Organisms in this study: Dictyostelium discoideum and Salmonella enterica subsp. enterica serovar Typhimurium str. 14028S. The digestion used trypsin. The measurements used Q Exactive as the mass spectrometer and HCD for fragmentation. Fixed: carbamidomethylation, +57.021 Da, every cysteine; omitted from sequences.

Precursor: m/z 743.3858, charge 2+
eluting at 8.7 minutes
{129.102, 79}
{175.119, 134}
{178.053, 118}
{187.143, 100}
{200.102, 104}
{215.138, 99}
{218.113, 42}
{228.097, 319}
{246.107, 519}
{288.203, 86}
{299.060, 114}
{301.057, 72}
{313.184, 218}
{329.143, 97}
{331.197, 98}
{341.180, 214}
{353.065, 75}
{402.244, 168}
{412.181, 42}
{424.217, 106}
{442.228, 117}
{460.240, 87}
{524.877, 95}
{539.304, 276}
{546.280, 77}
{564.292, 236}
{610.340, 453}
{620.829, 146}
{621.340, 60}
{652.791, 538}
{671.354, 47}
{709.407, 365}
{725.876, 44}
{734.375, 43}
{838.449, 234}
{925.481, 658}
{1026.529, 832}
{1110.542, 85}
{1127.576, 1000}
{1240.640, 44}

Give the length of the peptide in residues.
14 residues in total.

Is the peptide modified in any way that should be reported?
No, none.

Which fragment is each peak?
175.119 y1, 288.203 y2, 402.244 y3, 539.304 y4, 610.340 y5, 709.407 y6, 838.449 y7, 925.481 y8, 1026.529 y9, 1127.576 y10, 564.292 y10++, 620.829 y11++, 671.354 y12++, 246.107 b3, 460.240 b5, 1110.542 y10-NH3, 228.097 b3-H2O, 341.180 b4-H2O, 442.228 b5-H2O, 218.113 a3, 734.375 precursor-H2O++, 187.143 TI-CO internal, 215.138 TI internal

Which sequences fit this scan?
SGTITTSEVAHNIR
Reliability: 99%